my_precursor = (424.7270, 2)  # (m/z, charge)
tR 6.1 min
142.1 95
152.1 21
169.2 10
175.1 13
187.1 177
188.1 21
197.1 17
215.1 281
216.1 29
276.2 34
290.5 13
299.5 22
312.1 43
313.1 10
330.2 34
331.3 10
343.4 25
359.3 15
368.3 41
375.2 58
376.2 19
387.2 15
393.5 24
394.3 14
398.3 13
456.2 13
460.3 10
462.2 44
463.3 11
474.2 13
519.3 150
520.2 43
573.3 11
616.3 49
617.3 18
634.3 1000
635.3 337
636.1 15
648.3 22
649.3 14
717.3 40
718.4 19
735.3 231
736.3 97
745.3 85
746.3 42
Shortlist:
* ITDGSVTR, 0.99
Mods: none | Elemental formula: C34H61N11O14 | Precursor error: -0.6 ppm | Cleavages seen: 6 of 7 | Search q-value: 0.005 | Precursor neutral mass: 847.439 Da | Residues whose order the peaks leave open: T7-R8
What each peak is:
142.1 95 = n/a
152.1 21 = n/a
169.2 10 = n/a
175.1 13 = n/a
187.1 177 = a2
188.1 21 = n/a
197.1 17 = n/a
215.1 281 = b2
216.1 29 = n/a
276.2 34 = y2
290.5 13 = n/a
299.5 22 = n/a
312.1 43 = b3-18
313.1 10 = n/a
330.2 34 = b3
331.3 10 = n/a
343.4 25 = n/a
359.3 15 = n/a
368.3 41 = y7^2
375.2 58 = y3
376.2 19 = y3 iso1
387.2 15 = n/a
393.5 24 = n/a
394.3 14 = n/a
398.3 13 = n/a
456.2 13 = n/a
460.3 10 = n/a
462.2 44 = y4
463.3 11 = y4 iso1
474.2 13 = n/a
519.3 150 = y5
520.2 43 = y5 iso1
573.3 11 = n/a
616.3 49 = y6-18
617.3 18 = n/a
634.3 1000 = y6
635.3 337 = y6 iso1
636.1 15 = n/a
648.3 22 = n/a
649.3 14 = n/a
717.3 40 = y7-18
718.4 19 = n/a
735.3 231 = y7
736.3 97 = y7 iso1
745.3 85 = n/a
746.3 42 = n/a

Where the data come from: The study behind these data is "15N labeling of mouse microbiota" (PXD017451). The sample: organism: Mus musculus gut microbiota; material: stool; treatment: 15N-labelled diet; mixture: labelled sample plus unlabelled day 0 reference. Proteolysis: trypsin. Fragment spectra were generated by CID and measured on LTQ Orbitrap Elite. Fragment masses are of low resolution, good to about 0.5 m/z.